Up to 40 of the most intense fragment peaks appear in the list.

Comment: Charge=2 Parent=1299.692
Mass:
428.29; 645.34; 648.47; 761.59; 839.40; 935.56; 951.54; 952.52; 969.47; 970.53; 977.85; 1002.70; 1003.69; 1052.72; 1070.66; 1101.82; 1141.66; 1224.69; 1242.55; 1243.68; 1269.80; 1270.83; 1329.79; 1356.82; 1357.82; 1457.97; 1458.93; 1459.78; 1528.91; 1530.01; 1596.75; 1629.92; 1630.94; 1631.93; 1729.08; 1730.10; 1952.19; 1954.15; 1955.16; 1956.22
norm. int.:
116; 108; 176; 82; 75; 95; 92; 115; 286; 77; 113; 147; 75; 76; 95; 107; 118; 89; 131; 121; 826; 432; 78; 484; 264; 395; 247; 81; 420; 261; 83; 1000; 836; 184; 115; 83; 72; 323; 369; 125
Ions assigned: y4 at 428.29; y6 +GY at 648.47; y7 +L at 761.59; y9 +QI at 1002.70; y10 +V at 1101.82; y12 +PA at 1269.80; y13 +S at 1356.82; y14 +T at 1457.97; y15 +A at 1528.91; y16 +T at 1629.92; y17 +V at 1729.08; y19 +PQ at 1954.15; y19(2+) at 977.85; b6 at 645.34; b9 +PQV at 969.47; b10 +T at 1070.66; b11 +A at 1141.66; b12 +T at 1242.55; b13 +S at 1329.79; b16 +PAV at 1596.75; b9-H2O at 951.54; b9-NH3 at 952.52; b10-H2O at 1052.72; b12-H2O at 1224.69; b9 M+1 at 970.53; y9 M+1 at 1003.69; b12 M+1 at 1243.68; y12 M+1 at 1270.83; y13 M+1 at 1357.82; y14 M+1 at 1458.93; y15 M+1 at 1530.01; y16 M+1 at 1630.94; y17 M+1 at 1730.10; y19 M+1 at 1955.16
Sequences that fit:
1) ITDNSNPQVTATSPAVQILGYPAIK | very strong, 99%
Modifications: none
Explained intensity: 93%
Precursor neutral mass: 2597.369 Da
Residues whose order the peaks leave open: I1-N6, P7-Q8, P14-A15, Q17-I18, G20-Y21, P22-K25

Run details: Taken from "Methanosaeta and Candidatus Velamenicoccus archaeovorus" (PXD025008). Experimental condition: run type: fraction series; organism: Methanosaeta and Candidatus Velamenicoccus archaeovorus (enrichment culture); material: cells; medium: methanogenic medium with limonene as carbon source; extract: 10 000 S pellet (10kS cells); fraction: gel slice 01. Protease for the digest: trypsin. Acquired on LTQ Orbitrap Velos with CID. Fragment m/z values are accurate only to about 0.5.